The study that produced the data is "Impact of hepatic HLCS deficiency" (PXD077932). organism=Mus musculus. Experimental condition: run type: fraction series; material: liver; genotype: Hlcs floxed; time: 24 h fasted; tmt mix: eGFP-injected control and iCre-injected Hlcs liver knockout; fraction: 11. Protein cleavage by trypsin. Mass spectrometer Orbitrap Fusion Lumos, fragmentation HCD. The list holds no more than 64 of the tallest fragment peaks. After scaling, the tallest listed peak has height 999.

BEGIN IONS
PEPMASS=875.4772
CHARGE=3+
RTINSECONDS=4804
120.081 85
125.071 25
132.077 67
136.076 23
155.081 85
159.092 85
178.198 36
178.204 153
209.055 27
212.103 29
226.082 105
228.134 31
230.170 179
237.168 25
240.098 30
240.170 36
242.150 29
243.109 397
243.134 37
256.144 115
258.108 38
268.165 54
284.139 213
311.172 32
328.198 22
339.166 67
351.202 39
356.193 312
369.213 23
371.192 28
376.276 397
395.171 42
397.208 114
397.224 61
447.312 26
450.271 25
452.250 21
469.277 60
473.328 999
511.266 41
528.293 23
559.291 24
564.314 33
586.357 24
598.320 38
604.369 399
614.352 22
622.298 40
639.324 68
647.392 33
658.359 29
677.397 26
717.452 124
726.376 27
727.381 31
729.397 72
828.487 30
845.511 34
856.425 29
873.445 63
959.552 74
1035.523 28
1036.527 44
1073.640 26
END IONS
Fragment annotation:
120.081	imm F
155.081	internal PG
159.092	imm W
226.082	b2-NH3
228.134	internal LN
230.170	tag ion
237.168	y2 2+
240.098	internal EQ-H2O
242.150	internal QL
243.109	b2
243.134	internal LE
256.144	internal PW-CO
258.108	internal EQ
268.165	internal PGI
284.139	internal PW
328.198	a3
339.166	b3-NH3
356.193	b3
371.192	internal LEQ
376.276	y1
397.208	internal PGIE
397.224	internal PWL
452.250	b4-NH3
469.277	b4
473.328	y2
511.266	internal PWLN
586.357	y3-H2O
598.320	b5
604.369	y3
639.324	internal PWLNQ
717.452	y4
726.376	b6
828.487	y5-NH3
845.511	y5
856.425	b7-NH3
873.445	b7
959.552	y6
Peptide call: NQLLEQFPGIEPWLNQIMPK[+229.1629]
Conf.: 99%
Modified residues: a TMT 6/10/11-plex tag on K20; Chemical formula: C119[13C]4H191N28[15N]O32S; Matched intensity: 82%; Source protein: Malignant T-cell-amplified sequence 1 (Mcts1, Q9DB27); Residues: 27-46; Species: Mus musculus; Measured neutral mass: 2623.410 Da; Residues whose order the peaks leave open: N1-Q2, P8-L14